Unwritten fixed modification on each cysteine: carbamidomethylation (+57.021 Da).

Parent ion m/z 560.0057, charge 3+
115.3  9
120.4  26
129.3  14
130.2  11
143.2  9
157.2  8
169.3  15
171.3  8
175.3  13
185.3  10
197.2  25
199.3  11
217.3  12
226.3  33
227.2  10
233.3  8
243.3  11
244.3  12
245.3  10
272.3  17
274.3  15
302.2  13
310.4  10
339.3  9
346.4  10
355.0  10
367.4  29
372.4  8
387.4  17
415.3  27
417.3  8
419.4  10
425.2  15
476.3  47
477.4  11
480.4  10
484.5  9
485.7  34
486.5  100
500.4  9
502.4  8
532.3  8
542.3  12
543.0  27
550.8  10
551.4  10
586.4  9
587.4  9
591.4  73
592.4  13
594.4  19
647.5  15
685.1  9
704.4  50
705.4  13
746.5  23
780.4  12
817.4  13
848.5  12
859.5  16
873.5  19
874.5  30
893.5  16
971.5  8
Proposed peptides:
- [Delta:H(2)C(2)]-LGIGLNPQIVFQKPK (0.85)
- none of these (0.15)
Calculated mass: 1676.9978 Da
Explained intensity: 24%
Bond coverage: 12 of 14
Protein: Uncharacterized protein (SPN3US_0041, G5DED4)
Location: 73-87
Organism: Salmonella phage
Precursor neutral mass: 1676.995 Da
Order taken from the database: L1-G2, P14-K15
Labelled peaks: 197.2 b2; 226.3 y2-H2O; 244.3 y2; 310.4 b3; 339.3 a4; 346.4 b7^2; 367.4 b4; 372.4 y3; 480.4 b5; 500.4 y4; 543.0 y9^2; 594.4 b6; 647.5 y5; 685.1 y12^2; 746.5 y6; 859.5 y7

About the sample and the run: Species of origin: Salmonella phage SPN3US. Enzyme used for proteolysis: trypsin. Tandem mass spectra were obtained on Orbitrap Fusion Lumos. Expect fragment mass errors of up to 0.5 m/z.